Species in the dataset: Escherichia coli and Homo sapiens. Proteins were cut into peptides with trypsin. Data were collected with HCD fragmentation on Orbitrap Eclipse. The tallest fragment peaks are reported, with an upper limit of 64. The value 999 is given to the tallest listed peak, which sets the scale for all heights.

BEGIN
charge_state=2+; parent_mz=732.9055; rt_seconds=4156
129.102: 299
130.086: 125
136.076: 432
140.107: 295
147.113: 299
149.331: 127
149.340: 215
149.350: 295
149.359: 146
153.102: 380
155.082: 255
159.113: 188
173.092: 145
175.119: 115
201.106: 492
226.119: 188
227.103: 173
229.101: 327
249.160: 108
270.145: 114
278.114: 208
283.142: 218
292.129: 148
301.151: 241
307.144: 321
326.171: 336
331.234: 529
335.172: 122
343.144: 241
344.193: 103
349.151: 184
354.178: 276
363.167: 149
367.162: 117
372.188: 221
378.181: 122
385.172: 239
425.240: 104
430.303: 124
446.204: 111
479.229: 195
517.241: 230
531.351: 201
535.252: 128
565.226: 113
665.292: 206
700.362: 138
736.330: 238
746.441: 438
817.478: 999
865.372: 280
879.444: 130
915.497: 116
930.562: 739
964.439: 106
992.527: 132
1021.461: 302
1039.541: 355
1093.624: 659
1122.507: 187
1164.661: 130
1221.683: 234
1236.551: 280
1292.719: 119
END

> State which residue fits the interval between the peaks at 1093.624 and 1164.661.
Spacing 71.037 -> alanine (A), residue mass 71.037.

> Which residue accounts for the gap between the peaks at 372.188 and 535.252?
Peak-to-peak difference 163.064; matches tyrosine (Y), residue mass 163.063.

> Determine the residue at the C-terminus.
Lysine (K)

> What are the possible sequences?
ATAGAYIASQTVK[Propionyl]K
How sure: 90%

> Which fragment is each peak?
y1 = 147.113; y2 = 331.234; y3 = 430.303; y4 = 531.351; y6 = 746.441; y7 = 817.478; y8 = 930.562; y9 = 1093.624; y10 = 1164.661; y11 = 1221.683; y12 = 1292.719; b2 = 173.092; b4 = 301.151; b5 = 372.188; b6 = 535.252; y1-H2O = 129.102; y1-NH3 = 130.086; b2-H2O = 155.082; b3-H2O = 226.119; b4-H2O = 283.142; b5-H2O = 354.178; b6-H2O = 517.241; a5 = 344.193; int. GAY = 292.129; int. AGAY = 363.167; Y immonium = 136.076

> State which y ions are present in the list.
y1, y2, y3, y4, y6, y7, y8, y9, y10, y11 and y12.